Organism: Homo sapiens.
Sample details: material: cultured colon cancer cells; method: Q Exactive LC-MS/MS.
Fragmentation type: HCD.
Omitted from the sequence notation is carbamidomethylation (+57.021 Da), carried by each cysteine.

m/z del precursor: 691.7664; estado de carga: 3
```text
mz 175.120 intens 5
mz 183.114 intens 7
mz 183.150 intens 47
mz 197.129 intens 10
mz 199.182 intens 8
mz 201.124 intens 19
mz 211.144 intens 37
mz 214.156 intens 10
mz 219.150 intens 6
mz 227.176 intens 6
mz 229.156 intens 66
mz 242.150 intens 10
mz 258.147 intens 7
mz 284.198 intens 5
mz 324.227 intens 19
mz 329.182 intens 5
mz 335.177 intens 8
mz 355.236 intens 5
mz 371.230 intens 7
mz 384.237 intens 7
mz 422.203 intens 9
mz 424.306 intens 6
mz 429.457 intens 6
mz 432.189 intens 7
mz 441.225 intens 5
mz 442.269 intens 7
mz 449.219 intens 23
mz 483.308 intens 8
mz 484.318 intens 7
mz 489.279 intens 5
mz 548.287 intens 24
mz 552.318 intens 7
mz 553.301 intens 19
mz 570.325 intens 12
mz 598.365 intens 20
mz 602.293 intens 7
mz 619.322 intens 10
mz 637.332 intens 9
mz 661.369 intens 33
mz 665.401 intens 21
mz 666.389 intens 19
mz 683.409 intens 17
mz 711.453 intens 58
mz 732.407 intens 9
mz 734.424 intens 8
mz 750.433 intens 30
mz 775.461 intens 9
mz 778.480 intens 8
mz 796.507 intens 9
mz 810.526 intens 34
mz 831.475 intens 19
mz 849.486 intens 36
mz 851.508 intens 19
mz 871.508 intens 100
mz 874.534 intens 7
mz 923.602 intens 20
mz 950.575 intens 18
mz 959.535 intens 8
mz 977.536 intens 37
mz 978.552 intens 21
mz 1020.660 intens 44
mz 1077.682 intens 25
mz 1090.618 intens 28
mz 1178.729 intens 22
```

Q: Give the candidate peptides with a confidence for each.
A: {"QLASGLLLVTGPLVLNRVPL": "confident"}

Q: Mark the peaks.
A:
211.144  y2-H2O
214.156  a2
229.156  y2
242.150  b2
258.147  int SGL
284.198  int GLL
329.182  int LASG
371.230  int SGLL
384.237  int LNR
483.308  int VLNR
552.318  b6-H2O
553.301  b6-NH3
570.325  b6
598.365  y5
665.401  b7-H2O
666.389  b7-NH3
683.409  b7
711.453  y6
778.480  b8-H2O
810.526  y7
923.602  y8
1020.660  y9
1077.682  y10
1178.729  y11

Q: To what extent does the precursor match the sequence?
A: With a calculated m/z of 691.7647, the error comes to +2.5 ppm.

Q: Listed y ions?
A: y2, y5, y6, y7, y8, y9, y10 and y11.